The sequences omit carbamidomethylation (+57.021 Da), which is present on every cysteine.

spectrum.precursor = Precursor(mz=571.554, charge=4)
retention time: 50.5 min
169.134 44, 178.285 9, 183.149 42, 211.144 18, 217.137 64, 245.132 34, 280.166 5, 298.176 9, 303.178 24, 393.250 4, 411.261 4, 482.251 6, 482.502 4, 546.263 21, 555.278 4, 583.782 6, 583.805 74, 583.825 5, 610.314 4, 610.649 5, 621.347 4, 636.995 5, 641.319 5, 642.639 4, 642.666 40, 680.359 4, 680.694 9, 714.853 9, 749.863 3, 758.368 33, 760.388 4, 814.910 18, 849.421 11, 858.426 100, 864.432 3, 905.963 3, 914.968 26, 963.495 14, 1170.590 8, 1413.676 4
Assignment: LMLPISLSFDHRVIDGADGAR (secure, 99%)
Chemical formula: C100H163N29O30S; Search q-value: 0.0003; Taxon: Escherichia coli
Identified fragments: [(183.149, "int. LP-28"), (211.144, "int. LP"), (217.137, "a2"), (245.132, "b2"), (280.166, "int. PIS-18"), (298.176, "int. PIS"), (303.178, "y3"), (411.261, "int. LPIS"), (482.251, "y18(4+)"), (482.502, "y18(4+) isotope"), (546.263, "y6"), (583.805, "y11(2+)"), (610.314, "y17(3+)"), (610.649, "y17(3+) isotope"), (641.319, "y12(2+)"), (642.666, "y18(3+)"), (680.359, "y19(3+)"), (680.694, "y19(3+) isotope"), (714.853, "y13(2+)"), (758.368, "y14(2+)"), (814.910, "y15(2+)"), (849.421, "y16-18(2+)"), (858.426, "y16(2+)"), (905.963, "y17-18(2+)"), (914.968, "y17(2+)"), (963.495, "y18(2+)")]

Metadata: Source organism: Escherichia coli. Digestion of the proteins employed trypsin. Spectra from Orbitrap Fusion Lumos.